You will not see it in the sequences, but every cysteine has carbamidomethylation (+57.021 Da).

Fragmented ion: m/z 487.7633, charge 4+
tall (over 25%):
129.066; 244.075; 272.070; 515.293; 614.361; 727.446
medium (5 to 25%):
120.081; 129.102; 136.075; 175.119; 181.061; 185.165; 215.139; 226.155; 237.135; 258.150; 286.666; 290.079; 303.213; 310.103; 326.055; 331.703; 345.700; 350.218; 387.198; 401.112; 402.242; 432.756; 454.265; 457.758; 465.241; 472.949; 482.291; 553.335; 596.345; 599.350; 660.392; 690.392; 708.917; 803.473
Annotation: 303.213 (y2 +RK), 515.293 (y4 +PD), 258.150 (y4 2+), 614.361 (y5 +V), 727.446 (y6 +L), 432.756 (y7 2+ +H), 482.291 (y8 2+ +V), 596.345 (y10 2+ +ID), 660.392 (y11 2+ +K), 708.917 (y12 2+ +P), 472.949 (y12 3+), 290.079 (b2 +EC), 129.102 (y1-H2O), 272.070 (b2-H2O), 401.112 (b3-H2O), 226.155 (PK internal), 237.135 (VH internal), 350.218 (VHL internal), 454.265 (PKID internal), 553.335 (PKIDV internal), 690.392 (PKIDVH internal)
Suggested sequence: ECELPKIDVHLVPDRK
Estimated confidence: very high
Molecular formula: C85H142N24O26S
Calculated monoisotopic mass: 1947.0248 Da
Bonds covered: 10 of 15
Source protein: Complement factor H (CFH, P08603)
Order taken from the database: E1-C2, E3-L4, I7-D8, P13-D14, R15-K16

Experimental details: Origin (species): Homo sapiens. The sample: material: serum; clinical group: HLA-conferred type 1 diabetes risk; time: time of delivery. The peptides come from proteins digested with trypsin. Instrument: Q Exactive HF; fragmentation: HCD.